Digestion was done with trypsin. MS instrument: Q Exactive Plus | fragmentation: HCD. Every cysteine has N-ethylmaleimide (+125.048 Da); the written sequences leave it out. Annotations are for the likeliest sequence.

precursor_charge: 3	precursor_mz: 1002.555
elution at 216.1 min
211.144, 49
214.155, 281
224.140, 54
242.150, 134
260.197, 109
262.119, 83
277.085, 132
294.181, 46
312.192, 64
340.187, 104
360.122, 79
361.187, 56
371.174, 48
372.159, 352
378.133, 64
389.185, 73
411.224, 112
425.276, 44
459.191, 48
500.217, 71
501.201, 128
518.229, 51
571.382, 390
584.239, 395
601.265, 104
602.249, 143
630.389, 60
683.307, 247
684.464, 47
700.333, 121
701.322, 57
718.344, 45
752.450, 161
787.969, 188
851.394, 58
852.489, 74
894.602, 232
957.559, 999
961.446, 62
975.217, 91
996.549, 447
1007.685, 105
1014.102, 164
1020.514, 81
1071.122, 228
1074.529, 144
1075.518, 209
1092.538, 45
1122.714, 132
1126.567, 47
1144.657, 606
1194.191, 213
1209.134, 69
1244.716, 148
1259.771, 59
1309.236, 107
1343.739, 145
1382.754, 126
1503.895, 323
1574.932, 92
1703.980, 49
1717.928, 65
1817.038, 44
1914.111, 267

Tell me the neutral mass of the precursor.
The expression (m/z − 1.00728) × 3 evaluates to 3004.643 Da.

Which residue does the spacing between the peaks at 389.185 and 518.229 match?
A gap of 129.044 fits glutamate (E), residue mass 129.043.

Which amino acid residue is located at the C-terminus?
Residue: lysine (K).

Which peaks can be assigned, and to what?
260.197 [y2 +LK], 571.382 [y5 +PTI], 684.464 [y6 +L], 894.602 [y8 +PL], 1007.685 [y9 +L], 1122.714 [y10 +D], 1259.771 [y11 +H], 630.389 [y11(2+)], 1503.895 [y13 +PF], 752.450 [y13(2+)], 1574.932 [y14 +A], 787.969 [y14(2+)], 1703.980 [y15 +E], 852.489 [y15(2+)], 1914.111 [y17 +PI], 957.559 [y17(2+)], 1014.102 [y18(2+) +I], 1071.122 [y19(2+) +N], 1144.657 [y20(2+) +F], 1194.191 [y21(2+) +V], 1244.716 [y22(2+) +T], 1309.236 [y23(2+) +E], 1382.754 [y24(2+) +M[Oxidation]], 242.150 [b2 +QI], 389.185 [b3 +M[Oxidation]], 518.229 [b4 +E], 718.344 [b6 +TV], 1092.538 [b9 +FNI], 224.140 [b2-H2O], 371.174 [b3-H2O], 372.159 [b3-NH3], 500.217 [b4-H2O], 501.201 [b4-NH3], 601.265 [b5-H2O], 602.249 [b5-NH3], 700.333 [b6-H2O], 701.322 [b6-NH3], 961.446 [b8-H2O], 1074.529 [b9-H2O], 1075.518 [b9-NH3], 1209.134 [b21-H2O(2+)], 214.155 [a2], 361.187 [a3], 996.549 [precursor-H2O(3+)], 211.144 [internal-IP], 262.119 [internal-FN], 277.085 [internal-M[Oxidation]E], 294.181 [internal-LPT-H2O], 312.192 [internal-LPT], 340.187 [internal-PIE], 360.122 [internal-M[Oxidation]ET-H2O], 378.133 [internal-M[Oxidation]ET], 411.224 [internal-PIEA], 425.276 [internal-LLPT]

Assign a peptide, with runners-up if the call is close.
1) QIM[Oxidation]ETVFNIPIEAPFHDLPLLPTILK, probability 99%

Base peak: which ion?
m/z 957.559 is assigned as y17(2+), that is, the last 17 residues (PIEAPFHDLPLLPTILK), charge 2+.

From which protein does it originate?
C11.1, isoform A (c11.1, Q9W350), residues 889 to 914.